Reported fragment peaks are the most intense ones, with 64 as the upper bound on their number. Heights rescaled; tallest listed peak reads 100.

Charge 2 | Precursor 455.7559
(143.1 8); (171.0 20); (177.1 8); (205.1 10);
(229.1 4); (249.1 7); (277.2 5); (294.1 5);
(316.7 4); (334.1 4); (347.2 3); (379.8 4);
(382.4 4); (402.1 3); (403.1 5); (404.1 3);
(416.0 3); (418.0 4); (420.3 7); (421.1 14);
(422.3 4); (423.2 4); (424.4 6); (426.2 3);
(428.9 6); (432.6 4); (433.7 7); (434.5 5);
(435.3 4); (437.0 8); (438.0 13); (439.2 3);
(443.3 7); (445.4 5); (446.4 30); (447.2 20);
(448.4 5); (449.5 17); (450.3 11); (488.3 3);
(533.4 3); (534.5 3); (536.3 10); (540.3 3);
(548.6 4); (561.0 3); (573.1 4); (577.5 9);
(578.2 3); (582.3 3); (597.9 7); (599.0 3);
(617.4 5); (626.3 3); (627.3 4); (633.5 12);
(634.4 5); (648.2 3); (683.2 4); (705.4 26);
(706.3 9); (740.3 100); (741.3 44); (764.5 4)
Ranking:
  AVGFIEFK | 99%
Modifications: none; Calculated mass: 909.4960 Da; Bonds covered: 6 of 7; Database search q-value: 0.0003; Protein: BMC domain-containing protein (B2M23_06205, A0A0U3FCA1); Measured neutral mass: 909.497 Da
Labelled peaks:
(143.1 8) [a2]; (171.0 20) [b2]; (177.1 8) [unknown]; (205.1 10) [unknown];
(229.1 4) [unknown]; (249.1 7) [unknown]; (277.2 5) [unknown]; (294.1 5) [y2];
(316.7 4) [unknown]; (334.1 4) [unknown]; (347.2 3) [unknown]; (379.8 4) [unknown];
(382.4 4) [unknown]; (402.1 3) [unknown]; (403.1 5) [unknown]; (404.1 3) [unknown];
(416.0 3) [unknown]; (418.0 4) [unknown]; (420.3 7) [unknown]; (421.1 14) [unknown];
(422.3 4) [unknown]; (423.2 4) [y3]; (424.4 6) [unknown]; (426.2 3) [unknown];
(428.9 6) [unknown]; (432.6 4) [unknown]; (433.7 7) [unknown]; (434.5 5) [unknown];
(435.3 4) [unknown]; (437.0 8) [unknown]; (438.0 13) [unknown]; (439.2 3) [unknown];
(443.3 7) [unknown]; (445.4 5) [unknown]; (446.4 30) [p-H2O++]; (447.2 20) [unknown];
(448.4 5) [unknown]; (449.5 17) [unknown]; (450.3 11) [unknown]; (488.3 3) [b5];
(533.4 3) [unknown]; (534.5 3) [unknown]; (536.3 10) [y4]; (540.3 3) [unknown];
(548.6 4) [unknown]; (561.0 3) [unknown]; (573.1 4) [unknown]; (577.5 9) [unknown];
(578.2 3) [unknown]; (582.3 3) [unknown]; (597.9 7) [unknown]; (599.0 3) [unknown];
(617.4 5) [b6]; (626.3 3) [unknown]; (627.3 4) [unknown]; (633.5 12) [unknown];
(634.4 5) [unknown]; (648.2 3) [unknown]; (683.2 4) [y5]; (705.4 26) [unknown];
(706.3 9) [unknown]; (740.3 100) [y6]; (741.3 44) [y6 isotope]; (764.5 4) [b7]

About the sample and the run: Sample origin: Eubacterium limosum. Conditions of this sample: strain: ATCC 8486; genome: CP019962.1; material: cells; treatment: gamma-butyrobetaine as growth substrate; dose: 50 mM; medium: defined anaerobic low salt medium. The digesting enzyme was trypsin. The data come from Orbitrap Fusion. Fragments were measured at unit resolution, so match them within 0.5 m/z.